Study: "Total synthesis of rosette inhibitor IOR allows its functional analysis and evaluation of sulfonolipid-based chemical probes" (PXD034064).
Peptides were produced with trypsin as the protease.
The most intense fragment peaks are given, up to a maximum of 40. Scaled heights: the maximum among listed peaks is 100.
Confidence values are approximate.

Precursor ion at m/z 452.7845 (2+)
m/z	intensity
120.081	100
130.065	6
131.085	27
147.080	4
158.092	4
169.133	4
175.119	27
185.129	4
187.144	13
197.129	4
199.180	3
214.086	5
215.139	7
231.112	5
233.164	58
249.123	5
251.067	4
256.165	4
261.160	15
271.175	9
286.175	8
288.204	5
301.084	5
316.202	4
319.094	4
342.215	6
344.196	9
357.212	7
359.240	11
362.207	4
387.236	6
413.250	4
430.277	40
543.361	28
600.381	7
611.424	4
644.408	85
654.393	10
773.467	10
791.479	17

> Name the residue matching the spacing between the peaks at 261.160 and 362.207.
The separation is 101.047, consistent with threonine (T) at residue mass 101.048.

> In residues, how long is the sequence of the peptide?
8 residues in total.

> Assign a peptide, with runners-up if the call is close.
LFTLAALR 0.99

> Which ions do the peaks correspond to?
120.081 (Imm-F), 158.092 (y1-NH3), 175.119 (y1), 185.129 (LA internal), 187.144 (TL-CO internal), 197.129 (TL-H2O internal), 215.139 (TL internal), 231.112 (FT-H2O internal), 233.164 (a2), 249.123 (FT internal), 256.165 (LAA internal), 261.160 (b2), 271.175 (y2-NH3), 286.175 (TLA internal), 288.204 (y2), 342.215 (y3-NH3), 344.196 (b3-H2O), 357.212 (TLAA internal), 359.240 (y3), 362.207 (b3), 387.236 (y7-H2O 2+), 413.250 (y4-NH3), 430.277 (y4), 543.361 (y5), 644.408 (y6), 773.467 (y7-H2O), 791.479 (y7)